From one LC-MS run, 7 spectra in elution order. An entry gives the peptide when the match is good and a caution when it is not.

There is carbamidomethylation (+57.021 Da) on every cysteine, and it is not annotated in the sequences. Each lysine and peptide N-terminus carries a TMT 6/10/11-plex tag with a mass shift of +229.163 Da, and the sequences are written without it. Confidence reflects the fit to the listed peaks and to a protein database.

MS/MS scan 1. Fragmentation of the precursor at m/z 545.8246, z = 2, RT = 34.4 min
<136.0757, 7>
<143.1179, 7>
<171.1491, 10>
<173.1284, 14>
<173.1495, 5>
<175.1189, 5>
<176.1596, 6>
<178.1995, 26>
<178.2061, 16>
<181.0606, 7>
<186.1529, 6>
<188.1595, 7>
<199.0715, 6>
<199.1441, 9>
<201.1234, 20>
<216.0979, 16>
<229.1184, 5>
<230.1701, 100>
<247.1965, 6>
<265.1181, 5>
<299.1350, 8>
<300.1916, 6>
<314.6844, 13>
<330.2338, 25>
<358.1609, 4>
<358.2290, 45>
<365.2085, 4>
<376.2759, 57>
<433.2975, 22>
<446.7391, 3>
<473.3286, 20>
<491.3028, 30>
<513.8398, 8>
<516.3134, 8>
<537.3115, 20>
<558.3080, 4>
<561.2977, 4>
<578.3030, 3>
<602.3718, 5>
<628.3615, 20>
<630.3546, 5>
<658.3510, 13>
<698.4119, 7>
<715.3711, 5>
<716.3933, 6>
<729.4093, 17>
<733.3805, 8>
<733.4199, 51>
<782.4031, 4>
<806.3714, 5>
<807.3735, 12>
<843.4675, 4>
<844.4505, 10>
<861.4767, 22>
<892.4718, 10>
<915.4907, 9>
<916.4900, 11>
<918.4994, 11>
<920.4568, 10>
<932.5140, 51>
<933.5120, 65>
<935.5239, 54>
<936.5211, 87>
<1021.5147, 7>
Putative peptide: unassigned

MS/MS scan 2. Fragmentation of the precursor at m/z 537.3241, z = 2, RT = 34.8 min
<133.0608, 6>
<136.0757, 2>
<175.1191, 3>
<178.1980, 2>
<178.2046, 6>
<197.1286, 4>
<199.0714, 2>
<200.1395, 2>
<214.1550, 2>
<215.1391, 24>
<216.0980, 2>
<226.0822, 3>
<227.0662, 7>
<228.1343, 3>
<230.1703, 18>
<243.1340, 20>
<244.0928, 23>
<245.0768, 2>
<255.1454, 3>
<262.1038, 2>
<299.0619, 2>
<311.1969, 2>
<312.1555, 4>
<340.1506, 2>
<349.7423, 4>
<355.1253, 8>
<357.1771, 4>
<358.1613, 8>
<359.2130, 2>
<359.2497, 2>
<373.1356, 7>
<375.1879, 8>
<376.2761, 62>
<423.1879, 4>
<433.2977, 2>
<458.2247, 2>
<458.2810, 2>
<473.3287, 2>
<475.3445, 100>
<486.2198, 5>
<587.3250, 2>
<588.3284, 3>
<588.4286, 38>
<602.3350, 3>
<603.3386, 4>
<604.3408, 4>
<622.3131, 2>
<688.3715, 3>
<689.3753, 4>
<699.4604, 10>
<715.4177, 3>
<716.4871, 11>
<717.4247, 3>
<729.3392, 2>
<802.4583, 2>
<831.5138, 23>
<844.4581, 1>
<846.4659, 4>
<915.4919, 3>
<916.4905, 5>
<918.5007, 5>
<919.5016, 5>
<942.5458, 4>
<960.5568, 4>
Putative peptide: no peptide assigned

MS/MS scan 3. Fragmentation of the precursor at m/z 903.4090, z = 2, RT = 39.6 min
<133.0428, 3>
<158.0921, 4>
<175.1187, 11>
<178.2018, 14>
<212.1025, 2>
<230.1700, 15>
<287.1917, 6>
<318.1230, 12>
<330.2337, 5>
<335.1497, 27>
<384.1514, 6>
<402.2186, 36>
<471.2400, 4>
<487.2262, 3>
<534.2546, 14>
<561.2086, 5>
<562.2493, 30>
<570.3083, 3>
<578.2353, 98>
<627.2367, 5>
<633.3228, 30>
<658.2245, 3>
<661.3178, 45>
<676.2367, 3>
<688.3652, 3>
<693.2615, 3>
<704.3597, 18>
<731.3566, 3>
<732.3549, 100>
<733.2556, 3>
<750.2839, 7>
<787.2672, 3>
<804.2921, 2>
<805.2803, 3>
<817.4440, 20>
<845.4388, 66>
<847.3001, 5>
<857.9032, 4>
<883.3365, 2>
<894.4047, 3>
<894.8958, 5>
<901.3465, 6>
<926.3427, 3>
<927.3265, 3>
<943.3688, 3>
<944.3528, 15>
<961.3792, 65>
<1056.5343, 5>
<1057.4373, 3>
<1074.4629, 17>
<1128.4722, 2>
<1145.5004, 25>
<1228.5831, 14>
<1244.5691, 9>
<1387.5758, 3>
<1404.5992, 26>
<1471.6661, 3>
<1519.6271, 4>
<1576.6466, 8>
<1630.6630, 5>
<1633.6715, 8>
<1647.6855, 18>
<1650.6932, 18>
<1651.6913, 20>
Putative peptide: GDCVALPNGDGGECR
Certainty: 99%
Runners-up: nothing close
Peak identities:
imm(C(cam))	133.04
y1-NH3+	158.09
y1+	175.12
internal PN	212.10
intact tag	230.17
b1+	287.19
y2-NH3+	318.12
y2+	335.15
internal PNGD	384.15
b2+	402.22
a3+	534.25
y5-NH3+	561.21
b3+	562.25
y5+	578.24
a4+	633.32
b4+	661.32
y6-NH3+	676.24
y6+	693.26
a5+	704.36
b5+	732.35
y7-NH3+	733.26
y7+	750.28
a6+	817.44
b6+	845.44
y8-NH3+	847.30
prec-H2O++	894.40
prec-NH3++	894.90
y9-H2O+	943.37
y9-NH3+	944.35
y9+	961.38
b8+	1056.53
y10-NH3+	1057.44
y10+	1074.46
y11-NH3+	1128.47
y11+	1145.50
b10+	1228.58
y12+	1244.57
y13-NH3+	1387.58
y13+	1404.60
b13+	1471.67
y14+	1519.63

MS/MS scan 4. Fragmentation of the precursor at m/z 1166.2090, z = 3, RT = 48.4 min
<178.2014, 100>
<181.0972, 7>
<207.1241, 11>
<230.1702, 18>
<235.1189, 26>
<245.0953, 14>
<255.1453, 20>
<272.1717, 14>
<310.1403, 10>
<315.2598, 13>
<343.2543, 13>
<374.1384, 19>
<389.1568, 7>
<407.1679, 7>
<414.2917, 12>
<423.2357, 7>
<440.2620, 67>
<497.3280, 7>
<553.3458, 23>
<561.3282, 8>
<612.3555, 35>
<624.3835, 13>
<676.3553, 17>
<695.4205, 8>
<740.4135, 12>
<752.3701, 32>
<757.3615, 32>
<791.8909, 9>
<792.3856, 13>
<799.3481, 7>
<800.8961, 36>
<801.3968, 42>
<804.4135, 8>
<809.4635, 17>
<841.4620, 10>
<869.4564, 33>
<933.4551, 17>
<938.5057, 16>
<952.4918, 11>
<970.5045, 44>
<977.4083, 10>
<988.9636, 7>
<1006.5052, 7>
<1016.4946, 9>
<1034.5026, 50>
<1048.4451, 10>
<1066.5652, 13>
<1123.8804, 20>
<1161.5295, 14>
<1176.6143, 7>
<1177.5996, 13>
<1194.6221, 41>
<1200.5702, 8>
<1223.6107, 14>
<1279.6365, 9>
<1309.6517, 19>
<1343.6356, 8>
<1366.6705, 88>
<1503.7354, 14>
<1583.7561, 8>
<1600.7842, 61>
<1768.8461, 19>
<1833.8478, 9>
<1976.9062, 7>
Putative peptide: LAM[+15.9949]DQETPM[+15.9949]EISSSDPHGDQQENAALPAPR
Certainty: 99%
Runners-up: nothing close
Peak identities:
internal PH-CO	207.12
intact tag	230.17
internal PH	235.12
internal PM[+15.9949]	245.10
y2-NH3+	255.15
y2+	272.17
a1+	315.26
b1+	343.25
internal PM[+15.9949]E	374.14
internal DPHG	407.17
b2+	414.29
y4-NH3+	423.24
y4+	440.26
b3-CH4SO+	497.33
y5+	553.35
b3+	561.33
b4-CH4SO+	612.36
y6+	624.38
b4+	676.36
y7+	695.42
b5-CH4SO+	740.41
y14++	752.37
y15-H2O++	791.89
y15-NH3++	792.39
y15++	800.90
y15++ isotope	801.40
b5+	804.41
y8+	809.46
b6-CH4SO+	869.46
b6+	933.46
y9+	938.51
b7-CH4SO+	970.50
y19++	988.96
a7+	1006.51
b7-H2O+	1016.49
b7+	1034.50
y10+	1066.57
y11-H2O+	1176.61
y11-NH3+	1177.60
y11+	1194.62
y12+	1309.65
b10-CH4SO+	1343.64
y13+	1366.67
y14+	1503.74
y15-NH3+	1583.76
y15+	1600.78
y19+	1976.91

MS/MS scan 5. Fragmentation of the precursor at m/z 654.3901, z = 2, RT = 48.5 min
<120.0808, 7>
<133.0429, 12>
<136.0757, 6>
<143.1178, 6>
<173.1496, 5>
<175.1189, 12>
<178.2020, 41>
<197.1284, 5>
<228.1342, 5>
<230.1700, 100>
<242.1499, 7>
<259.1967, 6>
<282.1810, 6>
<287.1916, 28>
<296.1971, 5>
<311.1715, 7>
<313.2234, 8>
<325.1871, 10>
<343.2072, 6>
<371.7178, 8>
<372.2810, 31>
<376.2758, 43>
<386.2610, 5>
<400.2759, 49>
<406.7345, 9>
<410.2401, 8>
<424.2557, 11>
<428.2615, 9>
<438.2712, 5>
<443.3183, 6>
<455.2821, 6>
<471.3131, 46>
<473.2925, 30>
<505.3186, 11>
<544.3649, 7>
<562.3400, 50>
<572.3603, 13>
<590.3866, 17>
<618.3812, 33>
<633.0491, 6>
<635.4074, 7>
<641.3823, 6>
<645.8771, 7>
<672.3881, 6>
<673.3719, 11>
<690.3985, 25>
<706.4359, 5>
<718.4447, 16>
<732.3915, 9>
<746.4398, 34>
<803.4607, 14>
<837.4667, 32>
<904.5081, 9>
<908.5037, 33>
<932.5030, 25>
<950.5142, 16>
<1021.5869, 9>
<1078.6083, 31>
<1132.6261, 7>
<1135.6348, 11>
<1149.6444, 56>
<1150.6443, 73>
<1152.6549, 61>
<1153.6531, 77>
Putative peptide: no confident match

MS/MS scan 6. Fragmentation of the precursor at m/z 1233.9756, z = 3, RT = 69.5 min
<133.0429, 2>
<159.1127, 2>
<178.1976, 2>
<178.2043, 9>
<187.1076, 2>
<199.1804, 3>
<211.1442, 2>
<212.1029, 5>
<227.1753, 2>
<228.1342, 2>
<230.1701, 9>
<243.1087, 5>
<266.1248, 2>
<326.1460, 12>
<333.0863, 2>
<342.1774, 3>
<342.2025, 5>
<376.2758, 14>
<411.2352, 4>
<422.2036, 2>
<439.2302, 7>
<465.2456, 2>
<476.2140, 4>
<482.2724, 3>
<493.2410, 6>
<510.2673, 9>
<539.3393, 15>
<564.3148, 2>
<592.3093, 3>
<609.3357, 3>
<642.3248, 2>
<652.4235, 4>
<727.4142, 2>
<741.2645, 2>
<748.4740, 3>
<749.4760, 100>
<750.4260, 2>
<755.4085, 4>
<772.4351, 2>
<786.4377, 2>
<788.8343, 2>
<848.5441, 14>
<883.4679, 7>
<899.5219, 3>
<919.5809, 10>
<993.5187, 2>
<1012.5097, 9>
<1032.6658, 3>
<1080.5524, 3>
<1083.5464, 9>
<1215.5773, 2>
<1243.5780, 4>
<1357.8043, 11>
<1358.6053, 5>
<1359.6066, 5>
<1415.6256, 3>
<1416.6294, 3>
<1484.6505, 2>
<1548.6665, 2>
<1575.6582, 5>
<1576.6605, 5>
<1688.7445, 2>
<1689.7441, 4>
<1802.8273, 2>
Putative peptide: unknown

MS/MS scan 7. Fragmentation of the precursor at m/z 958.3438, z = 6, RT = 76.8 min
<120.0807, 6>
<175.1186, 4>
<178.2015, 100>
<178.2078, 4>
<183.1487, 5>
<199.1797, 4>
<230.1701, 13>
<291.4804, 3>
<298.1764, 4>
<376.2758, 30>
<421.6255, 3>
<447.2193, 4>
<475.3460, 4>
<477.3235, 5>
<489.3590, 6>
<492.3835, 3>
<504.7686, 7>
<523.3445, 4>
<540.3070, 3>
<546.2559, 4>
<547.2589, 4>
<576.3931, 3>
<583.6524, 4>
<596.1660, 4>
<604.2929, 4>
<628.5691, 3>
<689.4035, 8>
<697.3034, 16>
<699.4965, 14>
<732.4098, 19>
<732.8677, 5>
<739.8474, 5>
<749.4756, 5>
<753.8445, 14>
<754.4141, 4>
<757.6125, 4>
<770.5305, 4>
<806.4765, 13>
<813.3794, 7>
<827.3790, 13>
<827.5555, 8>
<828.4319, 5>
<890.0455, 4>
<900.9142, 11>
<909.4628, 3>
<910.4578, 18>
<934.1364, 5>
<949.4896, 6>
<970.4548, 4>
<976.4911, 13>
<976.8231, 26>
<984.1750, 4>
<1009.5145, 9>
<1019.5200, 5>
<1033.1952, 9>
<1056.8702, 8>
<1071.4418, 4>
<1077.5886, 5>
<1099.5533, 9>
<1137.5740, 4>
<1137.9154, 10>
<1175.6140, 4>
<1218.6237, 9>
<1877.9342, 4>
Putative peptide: unassigned

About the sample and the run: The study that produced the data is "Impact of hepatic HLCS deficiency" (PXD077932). organism=Mus musculus. Sample details: run type: fraction series; material: liver; genotype: Hlcs floxed; time: 24 h fasted; tmt mix: eGFP-injected control and iCre-injected Hlcs liver knockout; fraction: 8. Peptides were generated by digestion with trypsin. Recorded with HCD fragmentation (instrument: Orbitrap Fusion Lumos).